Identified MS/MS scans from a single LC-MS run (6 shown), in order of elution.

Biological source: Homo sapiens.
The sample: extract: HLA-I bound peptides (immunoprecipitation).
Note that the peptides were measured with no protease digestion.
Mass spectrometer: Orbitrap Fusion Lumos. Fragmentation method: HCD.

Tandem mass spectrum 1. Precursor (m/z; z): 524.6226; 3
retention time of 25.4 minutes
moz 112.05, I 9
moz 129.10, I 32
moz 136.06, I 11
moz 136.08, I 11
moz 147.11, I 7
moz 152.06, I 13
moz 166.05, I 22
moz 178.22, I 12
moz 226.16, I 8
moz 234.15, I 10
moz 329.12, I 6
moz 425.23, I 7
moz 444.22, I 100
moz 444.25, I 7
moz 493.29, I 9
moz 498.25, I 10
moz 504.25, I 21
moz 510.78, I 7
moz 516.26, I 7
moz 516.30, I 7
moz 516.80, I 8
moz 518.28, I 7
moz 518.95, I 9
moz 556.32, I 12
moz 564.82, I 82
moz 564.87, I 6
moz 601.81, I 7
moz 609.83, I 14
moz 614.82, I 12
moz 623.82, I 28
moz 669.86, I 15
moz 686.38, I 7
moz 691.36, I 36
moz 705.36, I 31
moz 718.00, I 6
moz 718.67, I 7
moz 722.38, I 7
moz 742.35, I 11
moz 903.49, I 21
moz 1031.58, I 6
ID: ARTDPKDVARVESK
Estimated confidence: fairly high
Source protein: Phosphoenolpyruvate carboxykinase [GTP], mitochondrial (PCK2, Q16822)
Location: 95-108
Fragment ions: 147.11 y1, 234.15 y2, 903.49 y8, 1031.58 y9, 516.30 y9++, 564.82 y10++, 444.22 b4, 669.86 b12++, 129.10 y1-H2O, 518.95 prec-NH3+++, 226.16 int(PK), 516.80 y9++ isotope

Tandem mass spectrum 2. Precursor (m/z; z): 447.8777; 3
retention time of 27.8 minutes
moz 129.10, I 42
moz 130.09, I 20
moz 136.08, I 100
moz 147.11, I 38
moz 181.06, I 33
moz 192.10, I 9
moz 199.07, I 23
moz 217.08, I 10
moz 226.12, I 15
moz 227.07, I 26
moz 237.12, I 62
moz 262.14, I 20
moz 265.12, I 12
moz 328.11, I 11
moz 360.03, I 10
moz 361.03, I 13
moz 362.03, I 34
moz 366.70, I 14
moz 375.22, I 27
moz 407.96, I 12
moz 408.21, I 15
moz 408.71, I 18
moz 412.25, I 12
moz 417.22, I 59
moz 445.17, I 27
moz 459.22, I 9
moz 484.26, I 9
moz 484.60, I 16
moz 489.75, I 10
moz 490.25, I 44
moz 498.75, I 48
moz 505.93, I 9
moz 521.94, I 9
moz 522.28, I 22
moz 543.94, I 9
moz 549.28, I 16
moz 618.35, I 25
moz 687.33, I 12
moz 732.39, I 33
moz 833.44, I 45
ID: EDTYTNKDLDK
Estimated confidence: high
Source protein: Hydroxymethylglutaryl-CoA synthase, mitochondrial (HMGCS2, P54868)
Location: 344-354
Fragment ions: 147.11 y1, 262.14 y2, 375.22 y3, 490.25 y4, 618.35 y5, 732.39 y6, 366.70 y6++, 833.44 y7, 417.22 y7++, 498.75 y8++, 549.28 y9++, 129.10 y1-H2O, 130.09 y1-NH3, 408.21 y7-H2O++, 408.71 y7-NH3++, 489.75 y8-H2O++, 227.07 b2-H2O, 328.11 b3-H2O, 217.08 a2, 237.12 int(TY-CO), 265.12 int(TY), 459.22 int(TNKD), 136.08 imm. Y

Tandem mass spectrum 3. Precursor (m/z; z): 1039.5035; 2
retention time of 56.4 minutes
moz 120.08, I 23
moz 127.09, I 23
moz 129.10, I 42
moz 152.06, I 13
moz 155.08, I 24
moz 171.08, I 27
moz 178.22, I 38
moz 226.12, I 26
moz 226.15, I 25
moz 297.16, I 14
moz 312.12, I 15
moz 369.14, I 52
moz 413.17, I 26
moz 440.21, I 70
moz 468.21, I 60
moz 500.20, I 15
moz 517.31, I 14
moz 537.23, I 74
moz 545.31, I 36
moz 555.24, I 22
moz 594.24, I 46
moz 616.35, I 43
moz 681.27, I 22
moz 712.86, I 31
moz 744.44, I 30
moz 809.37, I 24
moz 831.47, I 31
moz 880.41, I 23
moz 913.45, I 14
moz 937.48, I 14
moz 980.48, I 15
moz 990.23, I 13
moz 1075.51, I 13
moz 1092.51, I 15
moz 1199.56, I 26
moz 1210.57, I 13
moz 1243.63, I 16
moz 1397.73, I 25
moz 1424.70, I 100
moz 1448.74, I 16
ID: (pyro)-QEAGVSVPKGYVAKSPDEAY
Estimated confidence: high
Source protein: Succinate--CoA ligase [ADP-forming] subunit beta, mitochondrial (SUCLA2, Q9P2R7)
Location: 65-84
Fragment ions: 594.24 y5, 681.27 y6, 809.37 y7, 880.41 y8, 1199.56 y11, 1424.70 y13, 712.86 y13++, 312.12 b3, 369.14 b4, 468.21 b5, 555.24 b6, 1397.73 b14, 913.45 b18++, 537.23 b6-H2O, 440.21 a5, 226.15 int(PK), 413.17 int(PDEA), 545.31 int(PKGYV), 616.35 int(PKGYVA)

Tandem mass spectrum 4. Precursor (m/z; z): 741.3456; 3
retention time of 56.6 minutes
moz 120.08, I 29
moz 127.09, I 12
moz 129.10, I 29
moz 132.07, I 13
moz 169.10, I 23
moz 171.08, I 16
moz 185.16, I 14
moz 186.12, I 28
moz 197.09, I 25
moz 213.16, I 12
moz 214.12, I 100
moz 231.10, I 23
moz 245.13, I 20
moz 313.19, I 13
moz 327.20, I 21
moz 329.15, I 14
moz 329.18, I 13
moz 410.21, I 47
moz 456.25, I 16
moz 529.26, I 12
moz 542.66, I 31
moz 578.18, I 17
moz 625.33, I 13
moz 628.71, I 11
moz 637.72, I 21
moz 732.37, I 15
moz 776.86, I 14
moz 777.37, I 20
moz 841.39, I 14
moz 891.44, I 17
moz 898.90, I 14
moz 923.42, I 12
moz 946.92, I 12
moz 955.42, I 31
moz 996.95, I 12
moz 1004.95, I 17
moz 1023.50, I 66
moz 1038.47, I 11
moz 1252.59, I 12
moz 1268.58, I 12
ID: VNVNDQTNEGIM(ox)HESKPFF
Estimated confidence: fairly high
Source protein: Carbamoyl-phosphate synthase [ammonia], mitochondrial (CPS1, P31327)
Location: 354-372
Fragment ions: 410.21 y3, 625.33 y5, 891.44 y7, 1038.47 y8, 776.86 y13++, 1004.95 y17++, 214.12 b2, 313.19 b3, 955.42 b17++, 197.09 b2-NH3, 946.92 b17-NH3++, 186.12 a2, 245.13 int(PF), 329.15 int(VND), 120.08 imm. F

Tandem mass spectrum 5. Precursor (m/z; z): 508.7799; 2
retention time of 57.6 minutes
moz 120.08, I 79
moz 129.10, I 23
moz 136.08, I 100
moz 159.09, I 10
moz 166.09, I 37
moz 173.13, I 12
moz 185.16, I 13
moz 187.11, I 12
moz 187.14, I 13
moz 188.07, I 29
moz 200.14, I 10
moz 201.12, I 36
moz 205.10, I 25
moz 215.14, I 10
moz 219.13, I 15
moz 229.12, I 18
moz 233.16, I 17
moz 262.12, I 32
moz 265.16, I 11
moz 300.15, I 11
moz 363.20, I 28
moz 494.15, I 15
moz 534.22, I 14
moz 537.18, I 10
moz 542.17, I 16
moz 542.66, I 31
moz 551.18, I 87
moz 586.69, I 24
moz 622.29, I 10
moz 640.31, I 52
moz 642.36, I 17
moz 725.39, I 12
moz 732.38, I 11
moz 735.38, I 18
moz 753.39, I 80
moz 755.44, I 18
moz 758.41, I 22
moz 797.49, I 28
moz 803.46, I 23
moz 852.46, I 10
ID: KAQSQVLGW
Estimated confidence: fairly high
Source protein: Calcium homeostasis modulator protein 6 (CALHM6, Q5R3K3)
Location: 171-179
Fragment ions: 205.10 y1, 262.12 y2, 200.14 b2, 642.36 b6, 755.44 b7, 159.09 imm. W

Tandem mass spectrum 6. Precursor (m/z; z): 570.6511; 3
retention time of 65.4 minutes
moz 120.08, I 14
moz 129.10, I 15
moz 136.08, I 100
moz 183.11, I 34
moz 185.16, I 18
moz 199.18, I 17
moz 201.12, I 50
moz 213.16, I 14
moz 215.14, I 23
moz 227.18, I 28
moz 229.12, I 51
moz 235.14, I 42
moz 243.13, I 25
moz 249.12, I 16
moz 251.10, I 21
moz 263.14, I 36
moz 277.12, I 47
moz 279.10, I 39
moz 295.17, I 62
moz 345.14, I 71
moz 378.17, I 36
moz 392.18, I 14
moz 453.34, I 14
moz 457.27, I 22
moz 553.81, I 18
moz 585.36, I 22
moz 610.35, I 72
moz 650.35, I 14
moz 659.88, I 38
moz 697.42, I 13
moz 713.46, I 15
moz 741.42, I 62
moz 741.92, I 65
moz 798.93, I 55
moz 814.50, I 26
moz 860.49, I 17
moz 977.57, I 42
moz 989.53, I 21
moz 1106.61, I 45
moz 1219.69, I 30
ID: LDYVIEYTKKPELV
Estimated confidence: high
Source protein: Carnitine O-acetyltransferase (CRAT, P43155)
Location: 355-368
Fragment ions: 457.27 y4, 585.36 y5, 713.46 y6, 814.50 y7, 977.57 y8, 1106.61 y9, 553.81 y9++, 1219.69 y10, 610.35 y10++, 659.88 y11++, 741.42 y12++, 798.93 y13++, 229.12 b2, 392.18 b3, 213.16 y2-H2O, 201.12 a2, 215.14 int(IE-CO), 235.14 int(YV-CO), 243.13 int(IE), 251.10 int(DY-CO), 263.14 int(YV), 279.10 int(DY), 378.17 int(DYV), 136.08 imm. Y, 741.92 y12++ isotope